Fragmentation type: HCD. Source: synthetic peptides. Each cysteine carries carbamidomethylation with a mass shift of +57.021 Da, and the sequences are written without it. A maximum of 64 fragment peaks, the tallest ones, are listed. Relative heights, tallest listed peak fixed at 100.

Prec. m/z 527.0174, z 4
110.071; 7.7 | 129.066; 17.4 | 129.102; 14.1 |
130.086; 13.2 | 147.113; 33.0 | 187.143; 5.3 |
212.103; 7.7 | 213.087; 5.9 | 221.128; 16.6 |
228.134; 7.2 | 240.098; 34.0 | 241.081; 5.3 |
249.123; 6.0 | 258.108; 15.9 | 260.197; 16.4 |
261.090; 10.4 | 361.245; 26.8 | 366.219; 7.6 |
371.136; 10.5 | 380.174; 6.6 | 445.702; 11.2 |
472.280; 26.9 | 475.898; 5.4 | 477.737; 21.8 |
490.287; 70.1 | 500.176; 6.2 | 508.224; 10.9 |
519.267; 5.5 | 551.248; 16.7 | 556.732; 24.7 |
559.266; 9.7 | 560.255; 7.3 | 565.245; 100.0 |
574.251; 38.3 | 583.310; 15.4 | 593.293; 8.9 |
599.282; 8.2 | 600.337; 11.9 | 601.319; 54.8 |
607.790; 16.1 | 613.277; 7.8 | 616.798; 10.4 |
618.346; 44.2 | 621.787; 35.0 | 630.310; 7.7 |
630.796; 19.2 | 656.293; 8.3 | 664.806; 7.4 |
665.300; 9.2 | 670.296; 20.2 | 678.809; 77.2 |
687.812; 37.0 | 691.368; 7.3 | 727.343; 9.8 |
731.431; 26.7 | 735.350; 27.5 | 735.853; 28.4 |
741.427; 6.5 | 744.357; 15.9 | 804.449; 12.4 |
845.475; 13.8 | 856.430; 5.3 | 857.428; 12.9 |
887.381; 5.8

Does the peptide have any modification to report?
No, nothing to report.

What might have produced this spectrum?
EQMELHHQNLNLQETLK (very strong)

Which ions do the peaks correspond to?
147.113 (y1 +K), 260.197 (y2 +L), 361.245 (y3 +T), 490.287 (y4 +E), 618.346 (y5 +Q), 731.431 (y6 +L), 366.219 (y6 2+), 845.475 (y7 +N), 258.108 (b2 +EQ), 574.251 (b9 2+), 630.796 (b10 2+ +L), 687.812 (b11 2+ +N), 744.357 (b12 2+ +L), 129.102 (y1-H2O), 130.086 (y1-NH3), 472.280 (y4-H2O), 600.337 (y5-H2O), 601.319 (y5-NH3), 240.098 (b2-H2O), 241.081 (b2-NH3), 371.136 (b3-H2O), 500.176 (b4-H2O), 887.381 (b7-H2O), 508.224 (b8-H2O 2+), 565.245 (b9-H2O 2+), 621.787 (b10-H2O 2+), 678.809 (b11-H2O 2+), 735.350 (b12-H2O 2+), 228.134 (internal NL), 261.090 (internal ME), 110.071 (imm(H)), 735.853 (b12-H2O 2+ isotope)

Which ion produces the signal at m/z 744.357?
Identity of m/z 744.357: b12 2+ - the first 12 residues (EQMELHHQNLNL), charge 2+.

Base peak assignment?
m/z 565.245 represents b9-H2O 2+, namely the first 9 residues (EQMELHHQN), charge 2+ after loss of water.